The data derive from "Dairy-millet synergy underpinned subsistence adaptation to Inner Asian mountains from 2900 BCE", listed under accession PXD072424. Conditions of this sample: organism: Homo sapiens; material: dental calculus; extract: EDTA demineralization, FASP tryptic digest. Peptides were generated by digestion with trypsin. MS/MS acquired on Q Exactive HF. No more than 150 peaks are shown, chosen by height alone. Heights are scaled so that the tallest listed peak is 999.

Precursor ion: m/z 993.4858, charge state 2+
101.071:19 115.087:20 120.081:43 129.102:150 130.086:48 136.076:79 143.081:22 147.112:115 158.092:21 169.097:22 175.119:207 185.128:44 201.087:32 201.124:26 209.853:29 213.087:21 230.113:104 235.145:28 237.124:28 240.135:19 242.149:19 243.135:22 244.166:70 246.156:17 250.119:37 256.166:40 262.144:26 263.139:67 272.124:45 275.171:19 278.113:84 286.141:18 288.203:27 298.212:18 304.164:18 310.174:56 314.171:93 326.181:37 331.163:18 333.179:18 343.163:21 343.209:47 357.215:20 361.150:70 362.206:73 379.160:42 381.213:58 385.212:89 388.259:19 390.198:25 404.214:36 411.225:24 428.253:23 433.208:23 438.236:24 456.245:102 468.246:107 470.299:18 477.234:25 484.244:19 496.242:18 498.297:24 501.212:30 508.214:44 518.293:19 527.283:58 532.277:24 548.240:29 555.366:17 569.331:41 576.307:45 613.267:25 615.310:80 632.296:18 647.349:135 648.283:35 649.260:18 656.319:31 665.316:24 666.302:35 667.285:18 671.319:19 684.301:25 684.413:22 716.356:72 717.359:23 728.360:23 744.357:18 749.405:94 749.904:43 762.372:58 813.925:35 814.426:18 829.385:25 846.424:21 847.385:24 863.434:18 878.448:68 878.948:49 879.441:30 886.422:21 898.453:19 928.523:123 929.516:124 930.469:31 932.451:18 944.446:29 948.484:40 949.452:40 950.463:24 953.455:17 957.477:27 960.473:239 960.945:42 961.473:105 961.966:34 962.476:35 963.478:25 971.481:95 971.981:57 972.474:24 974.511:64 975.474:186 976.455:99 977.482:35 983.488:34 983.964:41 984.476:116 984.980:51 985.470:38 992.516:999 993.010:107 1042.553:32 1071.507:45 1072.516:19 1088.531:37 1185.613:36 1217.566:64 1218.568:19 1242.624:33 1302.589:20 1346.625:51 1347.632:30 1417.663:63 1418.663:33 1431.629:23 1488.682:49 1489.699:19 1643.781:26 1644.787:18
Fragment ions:
175.12 y1
246.16 y2
576.31 y6
647.35 y7
762.37 y8
863.43 y9
960.47 y10
1088.53 y11
1217.57 y12
1346.63 y13
1417.66 y14
1488.68 y15
185.13 b2
256.17 b3
385.21 b4
498.30 b5
569.33 b6
898.45 b9
158.09 y1-NH3
744.36 y8-H2O
1071.51 y11-NH3
357.22 a4
470.30 a5
984.48 p-H2O++
230.11 internal-ASA
272.12 internal-AAE
314.17 internal-AEL
331.16 internal-ATAS
101.07 imm. Q
961.47 y10 13C
962.48 y10 13C2
963.48 y10 13C3
984.98 p-H2O++ 13C
1072.52 y11-NH3 13C
1218.57 y12 13C
1347.63 y13 13C
1418.66 y14 13C
Putative peptide: IAAELAAEEQPTDATASAAR (0.90)
Modified residues: none
Molecular formula: C82H136N24O33
Matched intensity: 27%
Backbone bonds with an ion: 15 of 19
Stretches of unproven order: I1-A2, T15-A18